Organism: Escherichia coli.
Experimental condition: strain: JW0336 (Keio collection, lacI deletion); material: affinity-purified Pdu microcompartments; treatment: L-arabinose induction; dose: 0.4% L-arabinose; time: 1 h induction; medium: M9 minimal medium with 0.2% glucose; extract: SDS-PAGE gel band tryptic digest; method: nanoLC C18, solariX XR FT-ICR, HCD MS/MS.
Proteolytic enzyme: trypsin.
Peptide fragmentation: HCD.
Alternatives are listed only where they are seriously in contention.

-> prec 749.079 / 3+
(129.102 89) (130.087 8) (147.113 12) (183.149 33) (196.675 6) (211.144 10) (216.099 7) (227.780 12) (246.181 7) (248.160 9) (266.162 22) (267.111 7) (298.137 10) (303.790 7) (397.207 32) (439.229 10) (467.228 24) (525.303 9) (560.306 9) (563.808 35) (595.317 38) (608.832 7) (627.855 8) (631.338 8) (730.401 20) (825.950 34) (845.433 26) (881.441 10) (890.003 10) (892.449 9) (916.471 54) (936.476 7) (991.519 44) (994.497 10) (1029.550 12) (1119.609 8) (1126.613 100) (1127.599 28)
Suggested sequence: ISEHKPEAVKPLADVQEQVK [99%]
Formula: C99H165N27O32
Calculated mass: 2244.2114 Da
Explained intensity: 87%
Bond coverage: 12 of 19
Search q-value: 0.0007
Protein: Periplasmic chaperone PpiD (ppiD, P0ADY1)
Organism: Escherichia coli
Observed mass: 2244.215 Da
Order not fixed by the main ion series: I1-H4, P6-A8, Q16-Q18
Explained peaks:
1126.613  y10+
129.102  y1-H2O+
916.471  y8+
991.519  b9+
595.317  b5+
563.808  y10++
825.950  y15++
183.149  int PL-CO
397.207  int PEAV
845.433  y7+
467.228  b4+
266.162  int HK
730.401  y6+
147.113  y1+
1029.550  y9+
211.144  int PL
439.229  a4+
890.003  y16++
298.137  int PEA
560.306  b10++
525.303  int PEAVK
892.449  b8+
631.338  y5+
627.855  y11++
1119.609  b10+
130.087  y1-NH3+
246.181  y2+
608.832  b11++